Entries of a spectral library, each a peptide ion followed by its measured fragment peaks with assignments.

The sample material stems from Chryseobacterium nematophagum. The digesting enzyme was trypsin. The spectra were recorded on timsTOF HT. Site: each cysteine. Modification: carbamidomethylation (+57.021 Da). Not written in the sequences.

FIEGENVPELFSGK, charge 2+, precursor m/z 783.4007
233.165	64	a2
261.158	41	b2
291.164	38	y3
390.204	58	b3
412.150	27	?
430.155	28	internal-EGEN
438.237	45	y4
447.221	31	b4
511.217	64	?
529.230	31	?
548.271	36	a5
551.318	74	y5
575.275	27	?
576.264	45	b5
630.314	24	?
672.295	34	b6-H2O
680.364	39	y6
690.311	67	b6
709.867	30	y13²⁺
744.358	34	?
759.405	35	y7-H2O
761.383	39	a7
772.354	50	b7-NH3
777.415	999	y7
789.378	185	b7
876.481	87	y8
876.489	58	?
990.523	150	y9
1014.476	28	?
1119.570	53	y10
1128.559	28	b10
1176.589	203	y11
1287.617	37	y12-H2O
1288.616	55	y12-NH3
1305.633	391	y12
1547.778	58	?
1564.784	266	?
1564.850	38	?
1566.840	46	?
1567.782	99	?
Posterior probability: 99%